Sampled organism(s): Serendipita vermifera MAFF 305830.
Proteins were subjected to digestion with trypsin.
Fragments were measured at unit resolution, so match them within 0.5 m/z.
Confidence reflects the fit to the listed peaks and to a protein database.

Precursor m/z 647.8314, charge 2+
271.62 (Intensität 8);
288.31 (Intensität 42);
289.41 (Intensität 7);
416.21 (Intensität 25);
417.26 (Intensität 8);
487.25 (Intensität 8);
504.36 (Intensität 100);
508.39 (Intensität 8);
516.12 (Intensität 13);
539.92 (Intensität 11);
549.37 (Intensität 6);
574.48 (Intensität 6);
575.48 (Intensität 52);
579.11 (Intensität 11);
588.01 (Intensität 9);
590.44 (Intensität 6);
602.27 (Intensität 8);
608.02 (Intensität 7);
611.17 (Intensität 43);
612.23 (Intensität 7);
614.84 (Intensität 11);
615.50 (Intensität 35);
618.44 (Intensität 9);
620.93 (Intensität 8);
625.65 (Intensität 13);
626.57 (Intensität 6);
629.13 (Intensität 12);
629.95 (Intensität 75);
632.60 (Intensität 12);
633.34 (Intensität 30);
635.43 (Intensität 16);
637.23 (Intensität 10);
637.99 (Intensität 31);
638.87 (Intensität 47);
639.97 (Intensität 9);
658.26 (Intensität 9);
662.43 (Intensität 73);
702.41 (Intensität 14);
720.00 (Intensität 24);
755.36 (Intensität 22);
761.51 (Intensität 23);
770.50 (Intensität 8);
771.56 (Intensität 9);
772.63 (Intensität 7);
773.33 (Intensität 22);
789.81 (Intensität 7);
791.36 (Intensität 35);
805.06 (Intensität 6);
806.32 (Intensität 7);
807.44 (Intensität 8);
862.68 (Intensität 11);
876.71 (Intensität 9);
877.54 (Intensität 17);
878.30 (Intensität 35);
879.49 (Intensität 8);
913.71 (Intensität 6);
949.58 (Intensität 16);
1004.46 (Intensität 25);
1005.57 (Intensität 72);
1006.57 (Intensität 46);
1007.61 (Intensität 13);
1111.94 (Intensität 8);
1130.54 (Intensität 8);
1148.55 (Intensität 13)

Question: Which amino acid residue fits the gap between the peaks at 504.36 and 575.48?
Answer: Difference 71.12, in line with alanine (A) (residue mass 71.04).

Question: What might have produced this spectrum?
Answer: DTESTVSAPFIK [firm, 99%]

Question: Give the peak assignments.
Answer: {"416.21": "b4-NH3+", "417.26": "b4-NH3+ iso1", "487.25": "y4-NH3+", "504.36": "y4+", "539.92": "y10++", "575.48": "y5+", "590.44": "y11++", "633.34": "b6+", "638.87": "parent-H2O++", "662.43": "y6+", "702.41": "b7-H2O+", "761.51": "y7+", "773.33": "b8-H2O+", "791.36": "b8+", "862.68": "y8+", "949.58": "y9+", "1130.54": "b11-H2O+", "1148.55": "b11+"}

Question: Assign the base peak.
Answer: What appears at m/z 504.36 is y4+, namely the last 4 residues (PFIK), charge 1+.

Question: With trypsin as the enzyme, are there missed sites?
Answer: It has none.